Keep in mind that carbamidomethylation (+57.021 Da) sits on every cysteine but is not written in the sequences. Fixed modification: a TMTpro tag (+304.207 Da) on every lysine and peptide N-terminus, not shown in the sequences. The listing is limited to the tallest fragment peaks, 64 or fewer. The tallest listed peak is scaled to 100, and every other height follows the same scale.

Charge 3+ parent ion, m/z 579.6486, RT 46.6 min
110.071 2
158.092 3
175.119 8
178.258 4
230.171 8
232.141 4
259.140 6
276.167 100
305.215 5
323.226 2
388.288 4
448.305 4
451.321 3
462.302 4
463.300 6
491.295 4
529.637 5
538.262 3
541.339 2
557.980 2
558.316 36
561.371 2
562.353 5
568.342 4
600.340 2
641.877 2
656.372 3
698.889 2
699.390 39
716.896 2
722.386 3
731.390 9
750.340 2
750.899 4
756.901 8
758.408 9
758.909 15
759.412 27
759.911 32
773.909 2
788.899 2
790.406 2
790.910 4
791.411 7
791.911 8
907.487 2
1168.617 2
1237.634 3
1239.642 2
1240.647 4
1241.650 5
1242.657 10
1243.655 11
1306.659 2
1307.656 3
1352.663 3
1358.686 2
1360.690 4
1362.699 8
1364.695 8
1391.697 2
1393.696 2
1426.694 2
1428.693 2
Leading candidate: WKM(ox)EFDTR - almost certain, 99%
Mods: oxidation on M3
Formula: C66[13C]14H123N15[15N]4O21S
Calculated mass: 1735.9213 Da
Precursor error: +1.6 ppm
Share of listed intensity explained: 39%
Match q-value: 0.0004
Species: Mus musculus
Order not fixed by the main ion series: M3-E4, F5-D6
Fragment matches: y1 = 175.119, y2 = 276.167, y4 = 538.262, b1 = 491.295, b2++ = 462.302, b4++ = 600.340, b6++ = 731.390, y1-NH3 = 158.092, y2-NH3 = 259.140, y6-CH4SO = 750.340, b6-H2O++ = 722.386, a1 = 463.300, precursor-CH4SO+++ = 558.316, cleaved tag = 305.215

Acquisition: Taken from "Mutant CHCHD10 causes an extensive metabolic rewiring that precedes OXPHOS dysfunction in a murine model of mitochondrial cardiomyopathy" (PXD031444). The sample derives from Mus musculus. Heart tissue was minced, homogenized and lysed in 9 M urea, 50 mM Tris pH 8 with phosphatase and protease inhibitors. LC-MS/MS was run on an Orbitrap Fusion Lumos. Conditions of this sample: material: heart. For digestion, trypsin was used. The peptide ions were fragmented by HCD; the mass spectrometer was Orbitrap Fusion Lumos.